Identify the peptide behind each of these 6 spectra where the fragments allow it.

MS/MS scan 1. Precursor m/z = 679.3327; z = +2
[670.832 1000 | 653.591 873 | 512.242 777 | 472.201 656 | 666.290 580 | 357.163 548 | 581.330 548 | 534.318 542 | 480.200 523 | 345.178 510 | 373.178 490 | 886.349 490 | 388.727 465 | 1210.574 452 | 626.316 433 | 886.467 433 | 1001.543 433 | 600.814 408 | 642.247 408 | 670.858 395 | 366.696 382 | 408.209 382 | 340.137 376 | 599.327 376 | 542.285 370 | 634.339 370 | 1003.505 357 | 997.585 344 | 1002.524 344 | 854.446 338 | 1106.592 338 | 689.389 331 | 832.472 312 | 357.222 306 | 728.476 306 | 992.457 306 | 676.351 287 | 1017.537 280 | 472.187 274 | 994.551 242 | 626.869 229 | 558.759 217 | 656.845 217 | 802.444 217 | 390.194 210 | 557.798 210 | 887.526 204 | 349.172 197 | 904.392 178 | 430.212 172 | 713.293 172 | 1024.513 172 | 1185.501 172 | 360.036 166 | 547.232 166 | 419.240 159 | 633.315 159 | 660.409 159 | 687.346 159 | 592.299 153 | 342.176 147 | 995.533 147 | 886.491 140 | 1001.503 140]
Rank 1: C[+57.0215]PVDPIEQFPR
Match probability: 55%
Close rivals: another sequence or form (confidence 45%)
What each peak is: 357.163 -> b3 | 419.240 -> y3 | 472.187 -> b4 | 542.285 -> y9-NH3 2+ | 599.327 -> y10 2+ | 670.832 -> p-NH3 2+ | 676.351 -> y5 | 886.467 -> y7 | 1001.503 -> y8

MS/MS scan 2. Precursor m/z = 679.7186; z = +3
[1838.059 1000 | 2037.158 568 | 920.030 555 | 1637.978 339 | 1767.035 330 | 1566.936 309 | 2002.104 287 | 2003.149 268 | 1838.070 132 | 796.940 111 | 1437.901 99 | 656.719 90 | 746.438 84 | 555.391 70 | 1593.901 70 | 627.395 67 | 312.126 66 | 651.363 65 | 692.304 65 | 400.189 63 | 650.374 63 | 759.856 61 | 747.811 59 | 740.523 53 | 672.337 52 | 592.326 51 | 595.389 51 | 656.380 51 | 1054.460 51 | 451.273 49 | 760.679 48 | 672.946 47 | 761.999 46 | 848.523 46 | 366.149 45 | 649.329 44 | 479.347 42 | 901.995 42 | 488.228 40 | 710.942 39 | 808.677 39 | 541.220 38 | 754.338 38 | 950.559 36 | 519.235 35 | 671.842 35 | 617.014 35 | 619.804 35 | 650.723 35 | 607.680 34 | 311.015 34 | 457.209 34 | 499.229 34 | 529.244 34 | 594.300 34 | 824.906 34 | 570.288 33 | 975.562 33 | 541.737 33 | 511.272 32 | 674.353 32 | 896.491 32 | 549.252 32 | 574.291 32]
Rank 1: AQAEAEGKPAESKK[+57.0215]PIVVK
Match probability: 35%
Close rivals: another sequence or form (confidence 65%)
What each peak is: 400.189 -> b4 | 555.391 -> y5 | 649.329 -> b13 2+ | 710.942 -> y13-NH3 2+ | 740.523 -> y6 | 896.491 -> b17 2+ | 1437.901 -> y13 | 1566.936 -> y14 | 1637.978 -> y15 | 1767.035 -> y16 | 1838.059 -> y17 | 2037.158 -> p

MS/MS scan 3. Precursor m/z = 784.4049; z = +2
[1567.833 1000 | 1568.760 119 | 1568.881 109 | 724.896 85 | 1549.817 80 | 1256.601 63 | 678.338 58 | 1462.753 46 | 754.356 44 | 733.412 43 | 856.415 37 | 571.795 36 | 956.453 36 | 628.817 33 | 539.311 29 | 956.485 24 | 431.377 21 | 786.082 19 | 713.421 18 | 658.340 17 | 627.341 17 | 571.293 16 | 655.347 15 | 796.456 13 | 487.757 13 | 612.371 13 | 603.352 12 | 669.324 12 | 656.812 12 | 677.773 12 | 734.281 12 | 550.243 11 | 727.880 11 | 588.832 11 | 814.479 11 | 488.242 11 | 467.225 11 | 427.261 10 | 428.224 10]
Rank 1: VLVDK[+57.0215]TTGSSYNAR
Match probability: 40%
Close rivals: another sequence or form (confidence 60%)
What each peak is: 427.261 -> b4 | 571.293 -> y10 2+ | 612.371 -> b5 | 669.324 -> y12-H2O 2+ | 678.338 -> y12 2+ | 713.421 -> b6 | 754.356 -> y7 | 796.456 -> b7-H2O | 814.479 -> b7 | 956.453 -> y9 | 1256.601 -> y11 | 1567.833 -> p

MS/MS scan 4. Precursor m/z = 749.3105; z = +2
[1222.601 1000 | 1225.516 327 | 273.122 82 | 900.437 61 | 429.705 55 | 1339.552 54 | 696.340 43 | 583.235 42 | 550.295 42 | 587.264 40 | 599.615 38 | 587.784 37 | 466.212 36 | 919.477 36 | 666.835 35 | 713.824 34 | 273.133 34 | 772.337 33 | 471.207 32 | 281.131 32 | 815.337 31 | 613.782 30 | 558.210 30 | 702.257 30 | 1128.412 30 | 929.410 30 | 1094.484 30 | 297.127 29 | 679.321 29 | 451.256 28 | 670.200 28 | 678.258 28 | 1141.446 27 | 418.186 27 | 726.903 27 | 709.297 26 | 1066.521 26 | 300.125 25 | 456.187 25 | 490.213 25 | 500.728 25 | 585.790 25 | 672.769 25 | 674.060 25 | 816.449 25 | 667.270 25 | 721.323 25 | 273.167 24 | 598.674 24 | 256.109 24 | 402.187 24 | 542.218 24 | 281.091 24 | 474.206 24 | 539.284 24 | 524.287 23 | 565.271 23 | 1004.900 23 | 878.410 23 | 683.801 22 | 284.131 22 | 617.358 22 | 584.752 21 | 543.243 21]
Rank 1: not identified

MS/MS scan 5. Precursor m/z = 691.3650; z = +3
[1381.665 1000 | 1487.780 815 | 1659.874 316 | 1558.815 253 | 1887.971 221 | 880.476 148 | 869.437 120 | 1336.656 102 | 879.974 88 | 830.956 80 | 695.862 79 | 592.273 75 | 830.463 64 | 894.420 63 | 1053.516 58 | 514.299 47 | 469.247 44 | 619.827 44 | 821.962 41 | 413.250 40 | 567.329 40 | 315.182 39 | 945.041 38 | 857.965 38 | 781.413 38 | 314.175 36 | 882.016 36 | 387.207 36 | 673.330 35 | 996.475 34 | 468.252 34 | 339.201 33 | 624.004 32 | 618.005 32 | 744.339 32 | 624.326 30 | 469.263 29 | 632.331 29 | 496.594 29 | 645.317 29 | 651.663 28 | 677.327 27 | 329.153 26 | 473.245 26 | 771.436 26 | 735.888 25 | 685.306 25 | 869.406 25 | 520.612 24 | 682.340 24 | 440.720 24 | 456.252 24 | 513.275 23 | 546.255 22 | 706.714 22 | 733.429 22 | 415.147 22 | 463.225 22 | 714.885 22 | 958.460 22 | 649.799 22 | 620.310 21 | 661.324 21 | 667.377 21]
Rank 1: AIEVTAPGGGSLNK[+57.0215]KENSSR
Match probability: 20%
Close rivals: AIEVTAPGGGSLNKK[+57.0215]ENSSR (confidence 15%); another sequence or form (confidence 65%)
What each peak is under the best match: 314.175 -> b3 | 413.250 -> b4 | 463.225 -> y4 | 469.247 -> int(PGGGSL) | 514.299 -> b5 | 567.329 -> b6-H2O | 592.273 -> y5 | 695.862 -> y13 2+ | 735.888 -> y14-NH3 2+ | 879.974 -> y17 2+ | 880.476 -> y17 2+ M+1 | 1487.780 -> y14 | 1558.815 -> y15 | 1659.874 -> y16 | 1887.971 -> y18

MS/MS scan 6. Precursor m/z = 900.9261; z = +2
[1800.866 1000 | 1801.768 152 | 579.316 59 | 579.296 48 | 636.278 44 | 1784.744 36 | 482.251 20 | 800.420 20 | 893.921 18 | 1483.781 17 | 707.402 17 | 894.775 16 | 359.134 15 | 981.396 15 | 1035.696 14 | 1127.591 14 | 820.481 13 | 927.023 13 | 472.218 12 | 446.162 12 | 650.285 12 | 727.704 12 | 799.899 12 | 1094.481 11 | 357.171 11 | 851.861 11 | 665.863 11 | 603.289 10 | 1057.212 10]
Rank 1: SDDQVE[+57.0215]SYIKPSYGR
Match probability: 25%
Close rivals: another sequence or form (confidence 75%)
What each peak is: 446.162 -> b4 | 579.296 -> y5 | 707.402 -> y6 | 799.899 -> y13 2+ | 820.481 -> y7 | 981.396 -> b8 | 1094.481 -> b9 | 1483.781 -> y12 | 1800.866 -> p

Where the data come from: The sample comes from Arabidopsis thaliana. The sample: material: seedlings; time: 10 days; extract: anti-GFP immunoprecipitation. Enzyme used for proteolysis: trypsin. Acquisition details: instrument timsTOF Pro, fragmentation CID.